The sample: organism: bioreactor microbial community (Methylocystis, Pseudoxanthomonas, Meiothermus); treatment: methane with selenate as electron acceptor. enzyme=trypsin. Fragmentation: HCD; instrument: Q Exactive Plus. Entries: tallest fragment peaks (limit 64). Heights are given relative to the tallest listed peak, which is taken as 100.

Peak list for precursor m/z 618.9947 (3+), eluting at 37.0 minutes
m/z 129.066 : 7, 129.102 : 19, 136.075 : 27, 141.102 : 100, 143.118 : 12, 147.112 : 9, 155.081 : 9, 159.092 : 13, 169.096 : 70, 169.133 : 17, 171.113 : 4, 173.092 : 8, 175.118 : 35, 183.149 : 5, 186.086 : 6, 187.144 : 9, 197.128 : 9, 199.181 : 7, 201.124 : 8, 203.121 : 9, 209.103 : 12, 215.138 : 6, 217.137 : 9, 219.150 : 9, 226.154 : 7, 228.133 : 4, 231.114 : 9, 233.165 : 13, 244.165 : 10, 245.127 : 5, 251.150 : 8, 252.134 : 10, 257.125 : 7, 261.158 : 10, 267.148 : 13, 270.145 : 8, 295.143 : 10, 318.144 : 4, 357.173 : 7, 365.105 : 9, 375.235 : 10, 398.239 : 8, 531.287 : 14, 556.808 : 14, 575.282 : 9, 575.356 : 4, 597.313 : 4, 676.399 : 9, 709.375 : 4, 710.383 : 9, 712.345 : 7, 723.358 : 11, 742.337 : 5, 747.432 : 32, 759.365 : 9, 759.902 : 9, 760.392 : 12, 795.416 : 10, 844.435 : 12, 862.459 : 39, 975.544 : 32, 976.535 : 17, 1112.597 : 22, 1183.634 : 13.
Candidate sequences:
1) PAPATSFAHLDATTVLSR [0.99]
Calculated monoisotopic mass: 1853.9636 Da
Precursor mass error: -0.7 ppm
Explained intensity: 55%
Precursor neutral mass: 1853.962 Da
Peptide ends: one end was not made by the enzyme
Interpreted peaks: 175.118 y1; 375.235 y3; 575.356 y5; 676.399 y6; 747.432 y7; 862.459 y8; 975.544 y9; 1112.597 y10; 556.808 y10++; 1183.634 y11; 709.375 y13++; 759.902 y14++; 795.416 y15++; 169.096 b2; 245.127 y2-NH3; 141.102 a2; 155.081 internal-AT-H2O; 173.092 internal-AT; 201.124 internal-TV; 209.103 internal-AH; 251.150 internal-HL; 252.134 internal-PAT-H2O; 270.145 internal-PAT; 575.282 internal-PATSFA